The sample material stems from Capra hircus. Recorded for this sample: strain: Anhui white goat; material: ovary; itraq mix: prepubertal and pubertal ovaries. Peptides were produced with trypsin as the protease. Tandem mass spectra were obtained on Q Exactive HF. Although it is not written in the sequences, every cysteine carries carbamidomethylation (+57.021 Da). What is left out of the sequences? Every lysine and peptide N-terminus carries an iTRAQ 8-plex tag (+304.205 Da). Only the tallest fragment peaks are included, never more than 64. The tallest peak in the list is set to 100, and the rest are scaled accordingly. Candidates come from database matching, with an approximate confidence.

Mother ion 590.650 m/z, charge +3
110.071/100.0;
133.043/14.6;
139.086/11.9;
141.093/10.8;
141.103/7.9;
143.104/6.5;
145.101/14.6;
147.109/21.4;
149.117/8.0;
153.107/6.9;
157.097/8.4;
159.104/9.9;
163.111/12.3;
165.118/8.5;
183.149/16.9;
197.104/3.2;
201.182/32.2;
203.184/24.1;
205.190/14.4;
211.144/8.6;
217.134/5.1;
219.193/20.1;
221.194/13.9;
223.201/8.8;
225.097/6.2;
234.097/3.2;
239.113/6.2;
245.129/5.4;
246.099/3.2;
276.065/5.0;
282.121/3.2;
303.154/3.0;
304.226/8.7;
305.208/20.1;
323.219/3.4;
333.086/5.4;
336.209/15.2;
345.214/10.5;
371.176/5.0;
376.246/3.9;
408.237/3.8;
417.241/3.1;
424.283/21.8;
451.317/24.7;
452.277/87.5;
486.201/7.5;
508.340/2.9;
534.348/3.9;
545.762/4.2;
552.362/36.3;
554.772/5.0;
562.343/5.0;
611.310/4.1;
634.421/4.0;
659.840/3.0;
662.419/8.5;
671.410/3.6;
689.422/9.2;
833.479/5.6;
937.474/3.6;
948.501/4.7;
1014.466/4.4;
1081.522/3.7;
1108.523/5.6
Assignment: FPLCDGSHTK
Match confidence: 99%
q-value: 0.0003
Order not fixed by the main ion series: G6-S7
Peaks accounted for:
mz,ion
110.071,immonium H
452.277,b1
552.362,y2
451.317,y1
424.283,a1
183.149,PL-CO internal
336.209,y3-H2O²⁺
133.043,immonium C(cam)
345.214,y3²⁺
689.422,y3
211.144,PL internal
662.419,b3
486.201,PLCD internal
225.097,SH internal
239.113,HT internal
1108.523,y7
833.479,y5
333.086,CDG internal
554.772,y7²⁺
276.065,CD internal
948.501,y6
545.762,y7-H2O²⁺
611.310,y8²⁺
634.421,a3
534.348,y2-H2O
408.237,y5-H2O²⁺
1081.522,b7
671.410,y3-H2O
937.474,b5
282.121,GSH internal
197.104,SH-CO internal
417.241,y5²⁺
659.840,y9²⁺